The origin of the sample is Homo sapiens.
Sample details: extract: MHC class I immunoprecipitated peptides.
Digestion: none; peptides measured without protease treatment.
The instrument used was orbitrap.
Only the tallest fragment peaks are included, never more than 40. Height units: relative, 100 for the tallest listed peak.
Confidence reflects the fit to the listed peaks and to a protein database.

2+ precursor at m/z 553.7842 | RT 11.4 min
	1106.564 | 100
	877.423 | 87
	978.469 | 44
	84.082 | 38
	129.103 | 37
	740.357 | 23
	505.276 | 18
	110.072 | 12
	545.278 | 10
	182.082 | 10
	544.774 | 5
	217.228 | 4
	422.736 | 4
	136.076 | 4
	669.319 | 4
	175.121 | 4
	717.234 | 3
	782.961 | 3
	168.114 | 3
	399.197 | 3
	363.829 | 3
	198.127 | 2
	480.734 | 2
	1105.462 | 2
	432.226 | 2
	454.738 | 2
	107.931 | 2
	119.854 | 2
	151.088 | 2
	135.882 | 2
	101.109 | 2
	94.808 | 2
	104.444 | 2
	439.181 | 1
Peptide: KTHARETTY
Confidence in the match: confident, 99%
Mods: none | Error: +2.0 ppm | Matched intensity: 77% | Protein match: Microtubule-associated tumor suppressor 1 (MTUS1, Q9ULD2) | Location: 215-223 | Protein's organism: Homo sapiens | Measured neutral mass: 1105.554 Da
Peak assignments:
	1106.564 | 100 prec
	877.423 | 87 y7
	978.469 | 44 y8
	84.082 | 38 K-NH3 immonium
	129.103 | 37 unassigned
	740.357 | 23 y6
	505.276 | 18 unassigned
	110.072 | 12 H immonium
	545.278 | 10 prec-NH3^2
	182.082 | 10 y1
	544.774 | 5 prec-H2O^2
	217.228 | 4 unassigned
	422.736 | 4 unassigned
	136.076 | 4 Y immonium
	669.319 | 4 y5
	175.121 | 4 unassigned
	717.234 | 3 unassigned
	782.961 | 3 unassigned
	168.114 | 3 unassigned
	399.197 | 3 unassigned
	363.829 | 3 unassigned
	198.127 | 2 unassigned
	480.734 | 2 y8-H2O^2
	1105.462 | 2 unassigned
	432.226 | 2 unassigned
	454.738 | 2 b8-NH3^2
	107.931 | 2 unassigned
	119.854 | 2 unassigned
	151.088 | 2 unassigned
	135.882 | 2 unassigned
	101.109 | 2 a1
	94.808 | 2 unassigned
	104.444 | 2 unassigned
	439.181 | 1 unassigned